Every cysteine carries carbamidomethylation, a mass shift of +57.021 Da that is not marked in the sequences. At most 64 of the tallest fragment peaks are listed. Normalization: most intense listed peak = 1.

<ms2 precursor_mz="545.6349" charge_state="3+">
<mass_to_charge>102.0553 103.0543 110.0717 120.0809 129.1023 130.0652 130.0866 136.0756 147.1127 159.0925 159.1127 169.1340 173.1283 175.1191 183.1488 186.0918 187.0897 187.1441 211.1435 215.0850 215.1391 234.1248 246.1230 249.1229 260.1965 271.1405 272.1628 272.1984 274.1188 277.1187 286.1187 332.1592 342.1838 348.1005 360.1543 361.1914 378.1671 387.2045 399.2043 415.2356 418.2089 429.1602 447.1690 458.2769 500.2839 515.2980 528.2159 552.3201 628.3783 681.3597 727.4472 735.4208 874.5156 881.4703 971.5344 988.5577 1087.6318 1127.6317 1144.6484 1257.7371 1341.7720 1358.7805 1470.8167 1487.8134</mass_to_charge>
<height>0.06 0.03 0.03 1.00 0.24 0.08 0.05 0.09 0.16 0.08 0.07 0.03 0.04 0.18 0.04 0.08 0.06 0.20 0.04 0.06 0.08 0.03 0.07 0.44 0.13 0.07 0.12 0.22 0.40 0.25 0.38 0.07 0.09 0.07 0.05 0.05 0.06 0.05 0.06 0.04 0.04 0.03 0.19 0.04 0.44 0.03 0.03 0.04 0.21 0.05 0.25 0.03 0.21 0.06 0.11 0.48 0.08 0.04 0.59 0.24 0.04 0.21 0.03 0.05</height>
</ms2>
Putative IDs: {"FETLGVNFVKPLDR": "almost certain, 99%"}
Mass error: +0.0 ppm; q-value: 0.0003; Neutral mass: 1633.883 Da
Identified fragments: 175.12 -> y1 +R | 500.28 -> y4 +PLD | 628.38 -> y5 +K | 727.45 -> y6 +V | 874.52 -> y7 +F | 988.56 -> y8 +N | 1087.63 -> y9 +V | 1144.65 -> y10 +G | 1257.74 -> y11 +L | 1358.78 -> y12 +T | 1487.81 -> y13 +E | 277.12 -> b2 +FE | 378.17 -> b3 +T | 971.53 -> y8-NH3 | 1127.63 -> y10-NH3 | 360.15 -> b3-H2O | 249.12 -> a2 | 183.15 -> int. PL-CO | 187.14 -> int. TL-CO | 211.14 -> int. PL | 215.14 -> int. TL | 271.14 -> int. GVN | 272.16 -> int. TLG | 418.21 -> int. GVNF | 102.06 -> imm. E | 120.08 -> imm. F

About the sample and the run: The digesting enzyme was trypsin. The software merged each recognised isotope cluster into one peak at charge 1.